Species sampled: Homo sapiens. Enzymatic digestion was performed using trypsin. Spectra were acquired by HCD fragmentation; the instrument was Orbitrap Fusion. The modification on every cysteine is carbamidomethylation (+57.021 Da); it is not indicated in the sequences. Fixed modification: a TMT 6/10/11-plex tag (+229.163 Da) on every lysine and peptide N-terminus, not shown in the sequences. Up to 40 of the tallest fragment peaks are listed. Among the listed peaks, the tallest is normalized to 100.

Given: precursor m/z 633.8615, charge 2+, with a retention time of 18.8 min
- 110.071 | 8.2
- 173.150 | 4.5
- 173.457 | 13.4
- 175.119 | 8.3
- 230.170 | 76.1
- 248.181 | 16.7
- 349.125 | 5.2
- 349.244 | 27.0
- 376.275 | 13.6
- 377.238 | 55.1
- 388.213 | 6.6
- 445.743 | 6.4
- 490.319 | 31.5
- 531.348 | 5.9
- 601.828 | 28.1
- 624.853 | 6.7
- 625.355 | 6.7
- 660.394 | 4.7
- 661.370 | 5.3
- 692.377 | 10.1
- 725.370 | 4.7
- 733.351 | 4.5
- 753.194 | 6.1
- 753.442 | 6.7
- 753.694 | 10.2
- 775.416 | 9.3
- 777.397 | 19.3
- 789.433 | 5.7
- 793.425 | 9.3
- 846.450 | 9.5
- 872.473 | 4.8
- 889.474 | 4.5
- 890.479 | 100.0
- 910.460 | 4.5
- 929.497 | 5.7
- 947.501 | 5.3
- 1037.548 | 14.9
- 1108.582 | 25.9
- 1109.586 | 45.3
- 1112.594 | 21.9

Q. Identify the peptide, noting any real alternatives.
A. FPTSDNK - 98%

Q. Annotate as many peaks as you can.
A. 890.479 = y6, 230.170 = tag ion, 377.238 = b1, 490.319 = y2, 349.244 = a1, 777.397 = b5, 376.275 = y1, 692.377 = y4, 775.416 = y5-H2O, 793.425 = y5, 625.355 = precursor-H2O++ isotope, 624.853 = precursor-H2O++, 388.213 = y5-H2O++, 445.743 = y6++, 872.473 = y6-H2O

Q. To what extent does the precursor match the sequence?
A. Error in ppm: +5.0 (calculated m/z 633.8583).